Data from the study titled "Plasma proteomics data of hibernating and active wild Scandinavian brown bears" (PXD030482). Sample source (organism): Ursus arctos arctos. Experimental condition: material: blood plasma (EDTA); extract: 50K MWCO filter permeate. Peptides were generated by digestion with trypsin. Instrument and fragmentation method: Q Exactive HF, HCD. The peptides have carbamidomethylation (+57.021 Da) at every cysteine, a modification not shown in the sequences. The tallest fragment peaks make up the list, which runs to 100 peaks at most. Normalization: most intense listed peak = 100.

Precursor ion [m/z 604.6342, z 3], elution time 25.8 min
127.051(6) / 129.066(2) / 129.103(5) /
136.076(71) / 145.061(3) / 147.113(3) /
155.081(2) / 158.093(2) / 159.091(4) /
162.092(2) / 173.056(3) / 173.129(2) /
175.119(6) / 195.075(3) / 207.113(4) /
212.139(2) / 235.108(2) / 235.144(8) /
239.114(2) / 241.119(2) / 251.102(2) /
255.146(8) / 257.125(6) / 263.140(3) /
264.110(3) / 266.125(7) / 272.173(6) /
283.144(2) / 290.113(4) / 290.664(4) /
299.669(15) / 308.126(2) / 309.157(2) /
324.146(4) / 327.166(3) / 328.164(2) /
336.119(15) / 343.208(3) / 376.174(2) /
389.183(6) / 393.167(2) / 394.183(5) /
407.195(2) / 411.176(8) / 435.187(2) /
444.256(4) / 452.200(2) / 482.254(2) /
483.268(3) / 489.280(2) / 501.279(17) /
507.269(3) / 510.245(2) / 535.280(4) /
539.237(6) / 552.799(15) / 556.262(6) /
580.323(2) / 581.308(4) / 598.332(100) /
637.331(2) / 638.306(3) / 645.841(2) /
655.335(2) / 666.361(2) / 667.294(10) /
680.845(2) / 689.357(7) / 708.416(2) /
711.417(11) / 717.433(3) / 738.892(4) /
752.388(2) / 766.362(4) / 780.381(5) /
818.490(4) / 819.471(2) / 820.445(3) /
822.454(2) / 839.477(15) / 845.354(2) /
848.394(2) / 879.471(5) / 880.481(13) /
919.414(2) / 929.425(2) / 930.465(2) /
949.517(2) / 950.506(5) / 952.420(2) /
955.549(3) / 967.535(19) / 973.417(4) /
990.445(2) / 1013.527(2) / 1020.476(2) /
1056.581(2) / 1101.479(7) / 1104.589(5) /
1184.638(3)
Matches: {"[Formyl]-GSYVSWHQQLPGTAPR": "55%", "GS[Formyl]YVSWHQQLPGTAPR": "25%"}
Neutral mass: 1810.881 Da
Assignments (first sequence): {"immonium Y": 136.08, "a2": 145.06, "internal PG": 155.08, "y1-NH3": 158.09, "immonium W": 159.09, "b2": 173.06, "y1": 175.12, "internal YV-CO": 235.14, "internal SY": 251.10, "y2-NH3": 255.15, "internal QQ": 257.13, "internal YV": 263.14, "internal HQ": 266.13, "y2": 272.17, "y6-H2O++": 290.66, "y6++": 299.67, "a3": 308.13, "internal WH": 324.15, "internal PGTA": 327.17, "b3": 336.12, "y3": 343.21, "internal SWH-H2O": 393.17, "internal HQQ": 394.18, "a4": 407.20, "internal SWH": 411.18, "b4": 435.19, "y4": 444.26, "y5-H2O": 483.27, "y5": 501.28, "internal HQQL": 507.27, "internal VSWH": 510.25, "internal SWHQ": 539.24, "y10++": 552.80, "y6-H2O": 580.32, "y6-NH3": 581.31, "y6": 598.33, "y11-NH3++": 637.33, "y11++": 645.84, "y12-NH3++": 680.85, "y12++": 689.36, "y7": 711.42, "y13++": 738.89, "y8-NH3": 822.45, "y8": 839.48, "b7": 845.35, "y9-H2O": 949.52, "y9-NH3": 950.51, "y9": 967.54, "b8": 973.42, "b9": 1101.48, "y10": 1104.59}